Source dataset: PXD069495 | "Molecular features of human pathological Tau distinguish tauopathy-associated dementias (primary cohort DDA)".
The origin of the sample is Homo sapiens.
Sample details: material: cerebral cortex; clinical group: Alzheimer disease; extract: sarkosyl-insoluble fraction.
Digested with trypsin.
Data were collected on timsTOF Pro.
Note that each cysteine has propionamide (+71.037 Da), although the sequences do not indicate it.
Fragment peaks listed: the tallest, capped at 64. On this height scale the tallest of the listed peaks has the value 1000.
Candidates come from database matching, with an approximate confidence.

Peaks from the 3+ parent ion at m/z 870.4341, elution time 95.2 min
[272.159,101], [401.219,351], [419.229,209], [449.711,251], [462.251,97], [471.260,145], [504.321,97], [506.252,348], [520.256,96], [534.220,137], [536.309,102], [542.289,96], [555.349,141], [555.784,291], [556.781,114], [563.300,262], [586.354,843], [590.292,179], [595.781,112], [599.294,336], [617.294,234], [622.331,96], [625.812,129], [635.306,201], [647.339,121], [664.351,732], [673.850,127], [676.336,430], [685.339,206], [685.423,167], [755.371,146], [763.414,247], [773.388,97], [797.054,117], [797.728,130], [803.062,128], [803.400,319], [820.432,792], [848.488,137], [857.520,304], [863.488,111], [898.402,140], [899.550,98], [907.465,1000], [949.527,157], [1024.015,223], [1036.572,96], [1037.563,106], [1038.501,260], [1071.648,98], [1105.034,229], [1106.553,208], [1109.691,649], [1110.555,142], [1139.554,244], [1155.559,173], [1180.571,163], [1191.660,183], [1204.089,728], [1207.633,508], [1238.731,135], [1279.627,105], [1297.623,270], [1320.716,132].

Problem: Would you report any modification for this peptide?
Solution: No.

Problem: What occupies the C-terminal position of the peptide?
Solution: That is arginine (R).

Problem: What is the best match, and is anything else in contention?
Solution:
  TTPTYGDLNHLVSATMSGVTTCLR | 0.99

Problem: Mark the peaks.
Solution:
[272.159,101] a3, [401.219,351] unknown, [419.229,209] unknown, [449.711,251] unknown, [462.251,97] y3, [471.260,145] unknown, [504.321,97] unknown, [506.252,348] unknown, [520.256,96] unknown, [534.220,137] int PTYGD, [536.309,102] unknown, [542.289,96] unknown, [555.349,141] unknown, [555.784,291] unknown, [556.781,114] unknown, [563.300,262] y4, [586.354,843] unknown, [590.292,179] unknown, [595.781,112] unknown, [599.294,336] unknown, [617.294,234] unknown, [622.331,96] unknown, [625.812,129] unknown, [635.306,201] unknown, [647.339,121] unknown, [664.351,732] y5, [673.850,127] unknown, [676.336,430] unknown, [685.339,206] unknown, [685.423,167] unknown, [755.371,146] unknown, [763.414,247] y6, [773.388,97] unknown, [797.054,117] unknown, [797.728,130] unknown, [803.062,128] y22 3+, [803.400,319] y7-NH3, [820.432,792] y7, [848.488,137] unknown, [857.520,304] unknown, [863.488,111] unknown, [898.402,140] unknown, [899.550,98] unknown, [907.465,1000] y8, [949.527,157] unknown, [1024.015,223] unknown, [1036.572,96] unknown, [1037.563,106] unknown, [1038.501,260] y9, [1071.648,98] unknown, [1105.034,229] y20 2+, [1106.553,208] unknown, [1109.691,649] unknown, [1110.555,142] unknown, [1139.554,244] y10, [1155.559,173] y21 2+, [1180.571,163] unknown, [1191.660,183] unknown, [1204.089,728] y22 2+, [1207.633,508] unknown, [1238.731,135] unknown, [1279.627,105] y12-H2O, [1297.623,270] y12, [1320.716,132] unknown.